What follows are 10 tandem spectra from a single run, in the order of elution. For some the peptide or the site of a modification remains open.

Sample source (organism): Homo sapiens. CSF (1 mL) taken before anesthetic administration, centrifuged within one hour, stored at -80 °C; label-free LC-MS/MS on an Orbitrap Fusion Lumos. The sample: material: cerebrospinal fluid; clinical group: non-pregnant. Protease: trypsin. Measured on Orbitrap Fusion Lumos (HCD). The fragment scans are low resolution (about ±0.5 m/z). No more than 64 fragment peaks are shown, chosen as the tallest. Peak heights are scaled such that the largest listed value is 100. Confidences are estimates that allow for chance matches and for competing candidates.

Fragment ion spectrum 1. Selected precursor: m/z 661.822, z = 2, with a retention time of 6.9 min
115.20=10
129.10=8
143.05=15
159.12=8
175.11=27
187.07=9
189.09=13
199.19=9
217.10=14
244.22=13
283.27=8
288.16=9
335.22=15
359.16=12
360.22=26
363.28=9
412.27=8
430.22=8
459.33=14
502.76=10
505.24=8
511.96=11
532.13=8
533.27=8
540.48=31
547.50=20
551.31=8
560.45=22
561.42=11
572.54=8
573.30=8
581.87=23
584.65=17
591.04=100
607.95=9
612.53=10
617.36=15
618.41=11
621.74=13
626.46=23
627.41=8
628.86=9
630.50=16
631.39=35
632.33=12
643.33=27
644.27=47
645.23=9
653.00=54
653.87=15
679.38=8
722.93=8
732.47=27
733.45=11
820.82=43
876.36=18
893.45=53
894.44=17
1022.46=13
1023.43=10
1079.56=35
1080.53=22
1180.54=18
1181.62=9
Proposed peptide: no peptide assigned
Precursor neutral mass: 1321.629 Da

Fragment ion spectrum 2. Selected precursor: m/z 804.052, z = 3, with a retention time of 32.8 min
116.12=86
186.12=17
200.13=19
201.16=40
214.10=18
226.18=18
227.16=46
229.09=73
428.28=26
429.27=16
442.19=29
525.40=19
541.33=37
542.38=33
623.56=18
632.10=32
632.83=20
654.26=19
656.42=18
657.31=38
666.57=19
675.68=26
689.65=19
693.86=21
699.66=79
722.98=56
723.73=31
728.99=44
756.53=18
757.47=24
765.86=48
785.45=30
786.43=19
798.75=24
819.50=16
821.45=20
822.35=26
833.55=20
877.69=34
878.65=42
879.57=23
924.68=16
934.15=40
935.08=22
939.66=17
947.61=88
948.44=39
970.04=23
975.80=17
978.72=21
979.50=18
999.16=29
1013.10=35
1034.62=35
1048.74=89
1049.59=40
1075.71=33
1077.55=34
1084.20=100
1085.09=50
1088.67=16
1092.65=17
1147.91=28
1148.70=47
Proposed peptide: VEVNVIHTANPMEHANHMAAQP
Probability: 99%
Calculated monoisotopic mass: 2409.1318 Da
Share of listed intensity explained: 44%
Cleavages seen: 10 of 21
Taxon: Homo sapiens
Precursor neutral mass: 2409.134 Da
Order taken from the database: V1-E2, V3-N4, I6-N10, P11-N16
Peak identities:
1084.20 b20(2+)
1048.74 b19(2+)
947.61 b17(2+)
116.12 y1
699.66 b19(3+)
229.09 b2
765.86 b21(3+)
878.65 y16(2+) or b16(2+)
201.16 a2
657.31 y18(3+)
541.33 b5
1013.10 b18(2+)
1077.55 b10
632.10 b17(3+)
442.19 b4
822.35 y8-17 or b15(2+)
821.45 y8-18
654.26 y6
226.18 y2-18

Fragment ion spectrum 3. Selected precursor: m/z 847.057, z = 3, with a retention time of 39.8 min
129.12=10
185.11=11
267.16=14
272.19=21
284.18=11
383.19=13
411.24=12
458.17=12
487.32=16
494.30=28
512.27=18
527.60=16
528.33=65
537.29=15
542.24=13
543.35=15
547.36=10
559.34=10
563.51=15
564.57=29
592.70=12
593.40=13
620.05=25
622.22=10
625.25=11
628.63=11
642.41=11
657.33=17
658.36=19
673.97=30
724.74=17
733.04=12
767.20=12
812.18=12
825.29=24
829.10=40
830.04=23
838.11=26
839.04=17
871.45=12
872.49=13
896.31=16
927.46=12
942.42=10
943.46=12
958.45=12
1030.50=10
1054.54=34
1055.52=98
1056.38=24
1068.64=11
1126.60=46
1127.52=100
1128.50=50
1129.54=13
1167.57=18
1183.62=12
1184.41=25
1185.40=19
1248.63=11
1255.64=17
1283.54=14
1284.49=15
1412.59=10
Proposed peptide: PSSLPAGC(+57.02)TGPAC(+57.02)ARPDGHSAC(+57.02)RR at M+1
Probability: 35%
Also possible: other (confidence 65%)
Precursor neutral mass: 2538.149 Da (M+1 peak)
Peak identities:
1055.52 y9
528.33 y9(2+)
1056.38 y9 iso1
272.19 b3
958.45 y8
871.45 b9
185.11 b2
628.63 b13(2+)

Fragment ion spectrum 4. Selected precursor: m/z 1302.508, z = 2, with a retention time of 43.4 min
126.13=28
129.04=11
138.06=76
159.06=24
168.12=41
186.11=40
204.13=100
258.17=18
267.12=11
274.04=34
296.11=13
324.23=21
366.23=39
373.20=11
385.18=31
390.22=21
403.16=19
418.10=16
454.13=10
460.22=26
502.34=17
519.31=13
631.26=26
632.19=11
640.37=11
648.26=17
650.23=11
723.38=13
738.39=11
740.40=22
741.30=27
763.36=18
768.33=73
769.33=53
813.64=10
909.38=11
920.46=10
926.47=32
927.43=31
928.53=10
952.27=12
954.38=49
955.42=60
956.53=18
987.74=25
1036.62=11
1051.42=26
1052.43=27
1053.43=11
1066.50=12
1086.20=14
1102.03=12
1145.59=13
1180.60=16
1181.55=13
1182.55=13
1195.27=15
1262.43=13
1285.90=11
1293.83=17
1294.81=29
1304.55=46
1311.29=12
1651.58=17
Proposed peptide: DTWVEHWPEEDEC(+57.02)QDEENQ(+0.98)K
Probability: 90%
Also possible: DTWVEHWPEEDEC(+57.02)QDEEN(+0.98)QK (confidence 5%)
Calculated monoisotopic mass: 2603.0031 Da
Share of listed intensity explained: 32%
Cleavages seen: 10 of 19
Taxon: Homo sapiens
Precursor neutral mass: 2603.001 Da
Order taken from the database: D1-W3, P8-E9, E10-Q14, N18-K20
Peak identities, taking the likeliest candidate:
768.33 b6
954.38 b7
926.47 a7
385.18 b3-18
631.26 b5
1051.42 y8 or b8
159.06 imm(W)
740.40 a6
390.22 y3
403.16 b3
763.36 y6
258.17 y2-18
502.34 b4
648.26 y5
1293.83 precursor-18(2+)
1180.60 b9
1181.55 b9 iso1
519.31 y4
373.20 y3-17
632.19 b5 iso1
129.04 y1-18

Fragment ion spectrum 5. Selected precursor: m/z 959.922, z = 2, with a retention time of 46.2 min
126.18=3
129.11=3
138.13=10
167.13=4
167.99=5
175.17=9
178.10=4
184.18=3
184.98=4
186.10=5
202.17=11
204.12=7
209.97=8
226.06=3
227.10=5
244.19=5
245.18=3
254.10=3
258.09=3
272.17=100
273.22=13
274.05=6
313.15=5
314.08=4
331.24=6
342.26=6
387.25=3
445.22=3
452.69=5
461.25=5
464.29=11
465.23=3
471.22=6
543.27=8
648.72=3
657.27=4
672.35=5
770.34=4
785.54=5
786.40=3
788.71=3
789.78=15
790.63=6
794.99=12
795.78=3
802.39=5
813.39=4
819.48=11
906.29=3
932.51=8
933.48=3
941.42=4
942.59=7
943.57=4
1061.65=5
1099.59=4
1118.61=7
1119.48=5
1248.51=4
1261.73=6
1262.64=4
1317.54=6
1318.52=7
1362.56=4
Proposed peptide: NSEPQ(+0.98)DEGELFQ(+0.98)GVDPR
Probability: 85%
Also possible: NSEPQDEGELFQ(+0.98)GVDPR at M+1 (confidence 10%)
Calculated monoisotopic mass: 1917.8228 Da
Share of listed intensity explained: 45%
Cleavages seen: 10 of 16
Taxon: Homo sapiens
Precursor neutral mass: 1917.829 Da
Order taken from the database: N1-S2, P4-E7, F11-Q12, G13-V14
Peak identities, taking the likeliest candidate:
272.17 y2
794.99 y14(2+)
202.17 b2
819.48 y7
175.17 y1
543.27 y5
932.51 y8
1118.61 y10
331.24 b3
313.15 b3-18
1119.48 y10 iso1
1061.65 y9
802.39 y7-17
387.25 y3
184.18 b2-18
933.48 y8 iso1

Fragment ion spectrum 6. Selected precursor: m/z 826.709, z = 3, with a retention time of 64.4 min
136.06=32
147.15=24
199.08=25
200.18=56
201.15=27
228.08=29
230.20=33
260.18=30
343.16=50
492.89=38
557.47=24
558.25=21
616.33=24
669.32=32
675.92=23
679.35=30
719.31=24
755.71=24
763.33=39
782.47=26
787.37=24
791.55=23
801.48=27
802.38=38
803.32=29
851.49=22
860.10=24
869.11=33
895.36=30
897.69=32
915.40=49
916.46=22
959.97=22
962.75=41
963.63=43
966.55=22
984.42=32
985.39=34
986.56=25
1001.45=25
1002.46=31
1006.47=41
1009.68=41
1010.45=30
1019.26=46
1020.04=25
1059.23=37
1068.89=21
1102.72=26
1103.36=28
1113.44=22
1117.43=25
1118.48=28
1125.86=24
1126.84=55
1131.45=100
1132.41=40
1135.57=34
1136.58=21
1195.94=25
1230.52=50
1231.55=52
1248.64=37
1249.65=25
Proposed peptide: HSGFEDELSEVLENQ(+0.98)SSQ(+0.98)AELK
Probability: 70%
Also possible: HSGFEDELSEVLEN(+0.98)QSSQ(+0.98)AELK (confidence 25%)
Taxon: Homo sapiens
Precursor neutral mass: 2477.105 Da
Peak identities, taking the likeliest candidate:
1131.45 b10
1230.52 b11
915.40 b8
1006.47 y9
1132.41 b10 iso1
763.33 y7
802.38 b7
1248.64 y11
1135.57 y10
984.42 b9-18
1002.46 b9
260.18 y2
1118.48 y10-17 or y20-18(2+)
782.47 y14(2+)
1117.43 y10-18
1249.65 y11 iso1
147.15 y1
916.46 b8 iso1
1113.44 b10-18
1136.58 y10 iso1

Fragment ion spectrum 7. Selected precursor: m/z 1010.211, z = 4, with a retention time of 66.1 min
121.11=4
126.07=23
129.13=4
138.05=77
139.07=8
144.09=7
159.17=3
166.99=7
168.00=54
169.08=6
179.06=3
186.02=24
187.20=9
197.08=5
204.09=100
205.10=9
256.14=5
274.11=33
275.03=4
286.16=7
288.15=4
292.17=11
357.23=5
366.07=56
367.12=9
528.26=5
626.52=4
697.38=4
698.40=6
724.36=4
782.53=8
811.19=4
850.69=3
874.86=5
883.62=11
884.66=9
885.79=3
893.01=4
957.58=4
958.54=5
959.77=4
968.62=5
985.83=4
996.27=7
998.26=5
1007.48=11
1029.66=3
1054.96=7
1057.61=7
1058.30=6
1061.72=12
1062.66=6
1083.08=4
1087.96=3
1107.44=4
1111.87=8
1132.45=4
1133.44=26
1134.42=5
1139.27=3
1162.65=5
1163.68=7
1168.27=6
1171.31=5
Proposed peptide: unknown
Precursor neutral mass: 4036.815 Da

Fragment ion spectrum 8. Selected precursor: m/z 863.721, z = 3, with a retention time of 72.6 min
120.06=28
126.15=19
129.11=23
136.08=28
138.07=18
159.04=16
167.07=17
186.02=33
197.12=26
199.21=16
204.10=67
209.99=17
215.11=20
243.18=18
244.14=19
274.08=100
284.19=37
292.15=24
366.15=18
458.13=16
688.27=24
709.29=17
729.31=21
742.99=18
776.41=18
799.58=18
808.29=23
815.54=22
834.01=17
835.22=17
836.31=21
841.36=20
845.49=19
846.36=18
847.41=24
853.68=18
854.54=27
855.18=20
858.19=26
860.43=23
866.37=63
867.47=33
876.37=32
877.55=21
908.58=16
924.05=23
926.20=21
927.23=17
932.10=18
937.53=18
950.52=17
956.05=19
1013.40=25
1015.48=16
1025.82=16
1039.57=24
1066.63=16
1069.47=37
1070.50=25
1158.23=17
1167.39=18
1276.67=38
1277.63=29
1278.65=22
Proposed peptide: unknown
Precursor neutral mass: 2588.141 Da

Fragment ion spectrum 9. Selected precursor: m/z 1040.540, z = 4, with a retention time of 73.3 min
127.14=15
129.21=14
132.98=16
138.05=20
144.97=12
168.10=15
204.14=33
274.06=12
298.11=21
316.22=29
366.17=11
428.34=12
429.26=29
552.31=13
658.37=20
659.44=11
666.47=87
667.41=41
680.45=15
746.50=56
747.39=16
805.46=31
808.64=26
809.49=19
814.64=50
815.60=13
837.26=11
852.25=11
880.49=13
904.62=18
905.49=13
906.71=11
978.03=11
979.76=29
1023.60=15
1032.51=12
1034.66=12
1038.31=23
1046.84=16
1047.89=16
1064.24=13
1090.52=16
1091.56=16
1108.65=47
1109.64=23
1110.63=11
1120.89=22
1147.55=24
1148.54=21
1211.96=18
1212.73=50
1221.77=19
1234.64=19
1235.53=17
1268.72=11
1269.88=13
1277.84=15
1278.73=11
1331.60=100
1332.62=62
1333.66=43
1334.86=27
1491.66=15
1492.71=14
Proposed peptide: DTVIKPLLVEPEGLEKETTFNSLLC(+57.02)PSGGEVSEELSLK at M+1
Probability: 55%
Also possible: DTVIKPLLVEPEGLEKETTFN(+0.98)SLLC(+57.02)PSGGEVSEELSLK (confidence 25%); other (confidence 20%)
Precursor neutral mass: 4158.131 Da (M+1 peak)
Peak identities, taking the likeliest candidate:
1331.60 y13
666.47 y13(2+)
1332.62 y13 iso1
746.50 y14(2+)
814.64 b22(3+)
1108.65 b10
805.46 y7
316.22 b3
979.76 b9
429.26 b4
1147.55 y11
1109.64 b10 iso1
1038.31 b19-18(2+)
1120.89 b20(2+)
1148.54 y11 iso1
298.11 b3-18
1234.64 y12
904.62 y8
1235.53 y12 iso1
1091.56 b10-17
1090.52 y10
1491.66 y14
1277.84 b23(2+)
129.21 y1-18
1492.71 y14 iso1
880.49 b8
905.49 y8 iso1
1268.72 b23-18(2+)
852.25 b23(3+)

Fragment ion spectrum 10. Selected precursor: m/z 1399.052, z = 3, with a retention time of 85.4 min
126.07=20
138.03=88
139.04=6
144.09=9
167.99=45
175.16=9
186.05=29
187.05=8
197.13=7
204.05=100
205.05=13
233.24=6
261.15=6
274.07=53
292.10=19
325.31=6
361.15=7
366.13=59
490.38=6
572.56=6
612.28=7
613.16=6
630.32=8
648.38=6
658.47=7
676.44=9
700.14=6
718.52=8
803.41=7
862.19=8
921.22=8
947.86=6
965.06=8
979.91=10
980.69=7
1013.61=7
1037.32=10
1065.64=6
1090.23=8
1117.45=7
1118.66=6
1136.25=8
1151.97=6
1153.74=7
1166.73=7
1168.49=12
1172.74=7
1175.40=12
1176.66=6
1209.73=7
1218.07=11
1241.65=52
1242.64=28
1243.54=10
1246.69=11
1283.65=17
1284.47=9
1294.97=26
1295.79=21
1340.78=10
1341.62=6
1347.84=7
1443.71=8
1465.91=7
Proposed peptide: FITQWGEESSGSSPLPGQFTVPHSLALVPLLGQLC(+57.02)VADR at M+1
Probability: 80%
Also possible: other (confidence 20%)
Precursor neutral mass: 4194.134 Da (M+1 peak)
Peak identities:
1241.65 y11
1242.64 y11 iso1
1294.97 y24(2+)
1218.07 y22(2+)
1340.78 y12
175.16 y1
676.44 b5
1443.71 y27(2+)
862.19 b7
361.15 y3
1153.74 y21(2+)
1013.61 y9-18
658.47 b5-18
648.38 a5
233.24 a2
261.15 b2
1341.62 y12 iso1
490.38 b4